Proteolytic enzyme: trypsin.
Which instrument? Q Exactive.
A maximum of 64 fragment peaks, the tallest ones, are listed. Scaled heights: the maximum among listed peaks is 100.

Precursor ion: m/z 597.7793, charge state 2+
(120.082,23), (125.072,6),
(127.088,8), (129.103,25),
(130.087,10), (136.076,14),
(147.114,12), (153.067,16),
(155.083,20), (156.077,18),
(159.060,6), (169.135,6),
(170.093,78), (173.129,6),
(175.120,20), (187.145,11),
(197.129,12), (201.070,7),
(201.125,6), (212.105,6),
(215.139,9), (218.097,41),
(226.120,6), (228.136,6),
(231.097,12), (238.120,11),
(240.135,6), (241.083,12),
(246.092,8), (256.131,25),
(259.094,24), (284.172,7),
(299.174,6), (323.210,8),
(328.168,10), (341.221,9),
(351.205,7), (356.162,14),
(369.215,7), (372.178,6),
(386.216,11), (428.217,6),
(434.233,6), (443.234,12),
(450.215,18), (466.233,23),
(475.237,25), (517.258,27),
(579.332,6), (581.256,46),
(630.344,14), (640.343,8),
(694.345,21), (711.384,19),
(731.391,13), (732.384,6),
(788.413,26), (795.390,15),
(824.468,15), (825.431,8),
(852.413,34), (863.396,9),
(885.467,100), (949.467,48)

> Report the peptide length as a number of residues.
11 amino acid residues.

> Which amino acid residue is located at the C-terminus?
R = arginine.

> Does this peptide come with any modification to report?
Yes. To be listed: oxidation on M9.

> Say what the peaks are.
y9-CH4SO 885.467
y9 949.467
y5 581.256
a2 218.097
y8 852.413
y5-CH4SO 517.258
y8-CH4SO 788.413
y9 2+ 475.237
int PGT 256.131
y9-H2O 2+ 466.233
y6 694.345
y1 175.120
y4 450.215
y7 795.390
y6-CH4SO 630.344
y7-CH4SO 731.391
y9-CH4SO 2+ 443.234
y4-CH4SO 386.216
int PGT-H2O 238.120
b2 246.092
int PGTI 369.215

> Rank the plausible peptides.
NMPGTIMAM[Oxidation]GR
Estimated confidence: 0.98
Other possibilities: none close